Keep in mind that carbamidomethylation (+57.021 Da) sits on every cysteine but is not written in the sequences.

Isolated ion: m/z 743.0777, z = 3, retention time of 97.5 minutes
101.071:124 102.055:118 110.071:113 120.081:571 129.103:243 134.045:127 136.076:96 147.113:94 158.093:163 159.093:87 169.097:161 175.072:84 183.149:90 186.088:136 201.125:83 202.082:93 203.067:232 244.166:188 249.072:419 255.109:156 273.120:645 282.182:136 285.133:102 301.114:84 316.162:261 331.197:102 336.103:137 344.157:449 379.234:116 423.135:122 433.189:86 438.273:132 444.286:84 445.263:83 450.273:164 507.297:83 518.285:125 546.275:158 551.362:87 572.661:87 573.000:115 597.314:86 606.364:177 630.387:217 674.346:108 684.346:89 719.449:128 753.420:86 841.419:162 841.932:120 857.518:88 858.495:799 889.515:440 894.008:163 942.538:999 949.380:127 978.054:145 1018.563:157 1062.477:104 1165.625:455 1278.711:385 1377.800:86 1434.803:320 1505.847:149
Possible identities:
- ASNAPAPLAGVIFEPFQELKK (confidence 99%)
Calculated monoisotopic mass: 2226.2049 Da; Precursor mass error: +2.9 ppm; Matched intensity: 64%; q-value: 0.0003; Observed mass: 2226.211 Da; Order not shown by the fragments: A1-N3, P7-L8, G10-V11, P15-K20
What each peak is: imm. Q = 101.071, imm. E = 102.055, imm. F = 120.081, y1-H2O+ = 129.103, y1+ = 147.113, internal NA-CO = 158.093, internal AP = 169.097, internal NA = 186.088, internal SN = 202.082, b3-H2O+ = 255.109, b3+ = 273.120, internal APL = 282.182, a4+ = 316.162, b4+ = 344.157, internal PAPL = 379.234, internal PLAGV = 438.273, y7++ = 445.263, internal PAPLA = 450.273, y13++ = 753.420, y15++ = 858.495, y7+ = 889.515, y16++ = 894.008, y17++ = 942.538, y18++ = 978.054, y8+ = 1018.563, y9+ = 1165.625, y10+ = 1278.711, y12+ = 1434.803, y13+ = 1505.847

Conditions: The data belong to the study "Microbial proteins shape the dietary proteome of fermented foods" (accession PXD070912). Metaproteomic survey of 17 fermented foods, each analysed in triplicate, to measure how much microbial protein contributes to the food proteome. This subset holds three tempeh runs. Sample conditions: material: tempeh; extract: SDS lysate, S-Trap tryptic peptides. Cleaved with trypsin. Mass spectrometer Orbitrap Exploris 480, fragmentation HCD.